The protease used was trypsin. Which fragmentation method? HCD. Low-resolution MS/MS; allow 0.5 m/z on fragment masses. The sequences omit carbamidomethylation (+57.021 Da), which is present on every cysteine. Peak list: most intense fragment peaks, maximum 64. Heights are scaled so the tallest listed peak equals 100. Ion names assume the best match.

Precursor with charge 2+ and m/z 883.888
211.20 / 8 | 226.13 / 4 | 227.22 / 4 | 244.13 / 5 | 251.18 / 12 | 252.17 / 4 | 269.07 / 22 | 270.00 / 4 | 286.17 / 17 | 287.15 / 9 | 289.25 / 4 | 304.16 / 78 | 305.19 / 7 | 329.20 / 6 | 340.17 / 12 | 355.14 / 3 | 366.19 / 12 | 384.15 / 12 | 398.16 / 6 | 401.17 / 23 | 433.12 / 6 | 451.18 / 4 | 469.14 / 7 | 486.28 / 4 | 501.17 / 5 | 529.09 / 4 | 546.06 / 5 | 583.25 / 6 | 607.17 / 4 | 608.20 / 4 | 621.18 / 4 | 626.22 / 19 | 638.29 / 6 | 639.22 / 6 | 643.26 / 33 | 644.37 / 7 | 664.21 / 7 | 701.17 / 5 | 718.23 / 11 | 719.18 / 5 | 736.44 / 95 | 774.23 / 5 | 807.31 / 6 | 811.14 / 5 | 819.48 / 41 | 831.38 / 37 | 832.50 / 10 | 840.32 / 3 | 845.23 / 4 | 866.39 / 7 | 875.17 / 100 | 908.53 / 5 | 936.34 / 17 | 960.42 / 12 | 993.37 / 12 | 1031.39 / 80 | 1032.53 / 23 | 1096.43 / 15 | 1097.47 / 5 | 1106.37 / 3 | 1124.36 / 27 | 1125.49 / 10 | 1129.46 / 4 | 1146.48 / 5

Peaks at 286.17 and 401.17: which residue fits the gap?
The spacing of 115.00 matches aspartate (D), whose residue mass is 115.03.

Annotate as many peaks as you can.
y2 +ER	304.16
y3 +E	433.12
y5 +PL	643.26
y6 +M	774.23
y7 +G	831.38
y8 +E	960.42
y9 +A	1031.39
y10 +D	1146.48
y14++	819.48
b2 +ER	286.17
b3 +D	401.17
b5 +YG	621.18
b6 +D	736.44
b7 +A	807.31
b8 +E	936.34
b9 +G	993.37
b10 +M	1124.36
y5-NH3	626.22
y10-NH3	1129.46
b2-NH3	269.07
b3-NH3	384.15
b6-H2O	718.23
b10-H2O	1106.37
a10	1096.43
precursor-H2O++	875.17
y5 13C	644.37
y7 13C	832.50
y9 13C	1032.53
b10 13C	1125.49

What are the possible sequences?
{"ERDYGDAEGMPLEER": "99%"}